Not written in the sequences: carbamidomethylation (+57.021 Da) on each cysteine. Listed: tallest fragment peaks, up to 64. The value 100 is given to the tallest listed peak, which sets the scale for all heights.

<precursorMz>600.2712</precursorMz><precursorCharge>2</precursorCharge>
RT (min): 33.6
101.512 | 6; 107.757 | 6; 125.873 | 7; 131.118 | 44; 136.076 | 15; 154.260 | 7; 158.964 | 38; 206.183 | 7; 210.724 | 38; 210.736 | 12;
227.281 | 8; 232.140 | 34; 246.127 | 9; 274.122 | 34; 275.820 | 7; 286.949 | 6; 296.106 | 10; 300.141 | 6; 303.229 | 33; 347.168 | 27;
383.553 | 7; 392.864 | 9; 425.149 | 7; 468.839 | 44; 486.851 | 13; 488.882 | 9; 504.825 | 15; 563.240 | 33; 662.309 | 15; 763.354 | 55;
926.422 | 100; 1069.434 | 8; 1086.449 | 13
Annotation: 232.140 [y2 +GR]; 347.168 [y3 +D]; 563.240 [y5 +TD]; 662.309 [y6 +V]; 763.354 [y7 +T]; 926.422 [y8 +Y]; 1086.449 [y9 +C]; 274.122 [b2 +IC]; 246.127 [a2]; 425.149 [internal CYT]; 136.076 [immonium Y]
ID: ICYTVTDDGR
Confidence in the match: firm
Elemental formula: C49H78N14O19S; Precursor mass error: -0.8 ppm; Bonds covered: 7 of 9; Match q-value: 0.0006; From protein: Large ribosomal subunit protein uL24 (rplX, P73309); Residues: 93-102; Precursor neutral mass: 1198.528 Da; Order taken from the database: T6-D7, G9-R10

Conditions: The biological material was derived from Synechocystis sp. PCC 6803. Cleavage enzyme: trypsin. These spectra were measured on Q Exactive HF.